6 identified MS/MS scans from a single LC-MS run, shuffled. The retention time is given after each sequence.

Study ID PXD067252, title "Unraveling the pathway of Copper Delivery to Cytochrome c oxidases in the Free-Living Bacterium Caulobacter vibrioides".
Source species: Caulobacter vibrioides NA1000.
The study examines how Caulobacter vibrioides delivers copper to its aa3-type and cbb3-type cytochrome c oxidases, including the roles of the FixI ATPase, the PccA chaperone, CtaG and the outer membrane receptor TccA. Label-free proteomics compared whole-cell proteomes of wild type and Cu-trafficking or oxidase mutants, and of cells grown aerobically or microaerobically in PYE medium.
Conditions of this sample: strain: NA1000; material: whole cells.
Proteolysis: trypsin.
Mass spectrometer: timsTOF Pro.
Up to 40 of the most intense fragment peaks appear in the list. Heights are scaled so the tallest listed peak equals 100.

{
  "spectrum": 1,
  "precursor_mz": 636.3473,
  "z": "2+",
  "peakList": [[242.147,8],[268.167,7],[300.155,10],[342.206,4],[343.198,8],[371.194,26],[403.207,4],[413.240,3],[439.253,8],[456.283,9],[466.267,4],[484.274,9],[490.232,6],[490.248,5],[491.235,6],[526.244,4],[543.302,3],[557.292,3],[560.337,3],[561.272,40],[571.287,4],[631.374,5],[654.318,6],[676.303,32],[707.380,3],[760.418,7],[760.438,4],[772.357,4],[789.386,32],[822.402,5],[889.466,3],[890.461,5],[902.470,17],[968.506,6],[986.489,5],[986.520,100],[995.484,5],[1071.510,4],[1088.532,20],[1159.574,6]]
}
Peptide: VSVPEEAVQSVK
Reliability: 0.99
Also possible: nothing close
Annotation:
| m/z | ion |
|---|---|
| 268.167 | b3-H2O |
| 300.155 | internal EAV |
| 543.302 | y10^2 |
| 560.337 | y5 |
| 631.374 | y6 |
| 760.418 | y7 |
| 889.466 | y8 |
| 968.506 | y9-H2O |
| 986.520 | y9 |
Probable co-eluting peptide: LAGELLDASNNR, 2+, precursor 636.83. Ions: b4 371.194, y3 403.207, b5 484.274, y5 561.272, y6 676.303, y7 789.386, y8 902.470, y10 1088.532, y11 1159.574
RT: 29.2 min

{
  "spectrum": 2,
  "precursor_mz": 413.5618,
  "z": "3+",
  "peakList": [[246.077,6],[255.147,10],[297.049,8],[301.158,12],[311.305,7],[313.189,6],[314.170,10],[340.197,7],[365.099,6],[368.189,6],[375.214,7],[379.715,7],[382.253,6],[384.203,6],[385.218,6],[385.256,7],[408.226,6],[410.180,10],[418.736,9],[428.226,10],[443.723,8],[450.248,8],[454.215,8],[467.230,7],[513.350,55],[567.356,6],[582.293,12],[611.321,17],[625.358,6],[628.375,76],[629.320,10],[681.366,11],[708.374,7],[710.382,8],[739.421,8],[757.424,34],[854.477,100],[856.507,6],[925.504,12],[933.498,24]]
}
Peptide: IEAAPEDIRPK
Reliability: 0.99
Also possible: nothing close
Annotation:
| m/z | ion |
|---|---|
| 314.170 | b3 |
| 382.253 | y3-H2O |
| 385.218 | internal DIR |
| 418.736 | y7-H2O^2 |
| 513.350 | y4 |
| 628.375 | y5 |
| 739.421 | y6-H2O |
| 757.424 | y6 |
| 854.477 | y7 |
| 925.504 | y8 |
RT: 22.6 min

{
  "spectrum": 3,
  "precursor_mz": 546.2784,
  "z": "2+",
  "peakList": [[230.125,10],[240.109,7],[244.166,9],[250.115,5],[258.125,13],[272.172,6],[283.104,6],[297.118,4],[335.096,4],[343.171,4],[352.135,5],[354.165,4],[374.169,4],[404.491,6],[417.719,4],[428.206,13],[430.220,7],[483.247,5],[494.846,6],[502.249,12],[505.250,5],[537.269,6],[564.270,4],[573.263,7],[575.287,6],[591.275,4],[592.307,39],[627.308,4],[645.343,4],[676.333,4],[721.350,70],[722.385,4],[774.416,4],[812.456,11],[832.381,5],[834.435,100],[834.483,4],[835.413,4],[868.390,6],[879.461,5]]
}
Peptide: AWLEANYPK
Reliability: 0.99
Also possible: nothing close
Annotation:
| m/z | ion |
|---|---|
| 230.125 | a2 |
| 240.109 | b2-H2O |
| 244.166 | y2 |
| 258.125 | b2 |
| 417.719 | y7^2 |
| 502.249 | y8-NH3^2 |
| 537.269 | precursor-H2O^2 |
| 575.287 | y5-NH3 |
| 592.307 | y5 |
| 721.350 | y6 |
| 834.435 | y7 |
RT: 32.3 min

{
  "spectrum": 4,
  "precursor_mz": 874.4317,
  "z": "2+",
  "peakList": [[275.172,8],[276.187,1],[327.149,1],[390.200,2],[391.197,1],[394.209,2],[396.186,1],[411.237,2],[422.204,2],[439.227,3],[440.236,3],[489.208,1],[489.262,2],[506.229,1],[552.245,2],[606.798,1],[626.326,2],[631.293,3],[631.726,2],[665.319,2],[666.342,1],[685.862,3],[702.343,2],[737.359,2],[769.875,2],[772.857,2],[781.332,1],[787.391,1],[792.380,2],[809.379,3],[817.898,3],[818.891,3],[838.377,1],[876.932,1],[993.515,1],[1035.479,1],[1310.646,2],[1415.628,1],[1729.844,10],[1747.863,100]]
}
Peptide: LPGGNPEQSIEHVDAGK
Reliability: 0.99
Also possible: nothing close
Annotation:
| m/z | ion |
|---|---|
| 275.172 | y3 |
| 390.200 | y4 |
| 411.237 | a5 |
| 422.204 | b5-NH3 |
| 439.227 | b5 |
| 489.262 | y5 |
| 606.798 | y11^2 |
| 626.326 | y6 |
| 665.319 | b7 |
| 737.359 | b14^2 |
| 772.857 | b15^2 |
| 792.380 | b16-H2O^2 |
| 809.379 | y16-NH3^2 |
| 817.898 | y16^2 |
| 993.515 | b10 |
| 1747.863 | precursor |
RT: 27.6 min

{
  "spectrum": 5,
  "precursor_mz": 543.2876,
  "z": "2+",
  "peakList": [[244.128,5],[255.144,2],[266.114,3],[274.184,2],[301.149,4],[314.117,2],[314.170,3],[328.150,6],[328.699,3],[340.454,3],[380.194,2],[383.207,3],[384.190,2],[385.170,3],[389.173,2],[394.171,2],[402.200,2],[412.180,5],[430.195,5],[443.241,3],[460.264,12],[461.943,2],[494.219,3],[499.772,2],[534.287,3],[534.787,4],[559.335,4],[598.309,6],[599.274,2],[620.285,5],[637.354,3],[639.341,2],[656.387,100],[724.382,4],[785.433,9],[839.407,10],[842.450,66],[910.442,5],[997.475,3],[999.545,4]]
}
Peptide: SGVGEPVWVR
Reliability: 0.99
Also possible: nothing close
Annotation:
| m/z | ion |
|---|---|
| 244.128 | b3 |
| 274.184 | y2 |
| 301.149 | b4 |
| 328.699 | y5^2 |
| 383.207 | internal PVW |
| 402.200 | a5 |
| 412.180 | b5-H2O |
| 430.195 | b5 |
| 443.241 | y3-NH3 |
| 460.264 | y3 |
| 499.772 | y9^2 |
| 534.287 | precursor-H2O^2 |
| 534.787 | precursor-NH3^2 |
| 559.335 | y4 |
| 656.387 | y5 |
| 785.433 | y6 |
| 842.450 | y7 |
RT: 32.3 min

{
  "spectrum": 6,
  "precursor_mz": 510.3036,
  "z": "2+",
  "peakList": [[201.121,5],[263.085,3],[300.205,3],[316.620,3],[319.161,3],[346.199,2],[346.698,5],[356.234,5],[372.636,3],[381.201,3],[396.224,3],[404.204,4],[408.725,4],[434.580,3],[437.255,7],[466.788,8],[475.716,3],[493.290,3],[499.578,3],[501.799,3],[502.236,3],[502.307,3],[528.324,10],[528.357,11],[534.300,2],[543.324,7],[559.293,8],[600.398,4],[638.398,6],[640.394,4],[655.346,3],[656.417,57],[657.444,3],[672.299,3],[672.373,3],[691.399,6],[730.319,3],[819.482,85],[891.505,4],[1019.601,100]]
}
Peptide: SLYGAKRPK
Reliability: 0.99
Also possible: nothing close
Annotation:
| m/z | ion |
|---|---|
| 201.121 | b2 |
| 300.205 | y5^2 |
| 437.255 | b8^2 |
| 466.788 | y8^2 |
| 501.799 | precursor-NH3^2 |
| 528.357 | y4 |
| 656.417 | y6 |
| 819.482 | y7 |
| 1019.601 | precursor |
RT: 13.2 min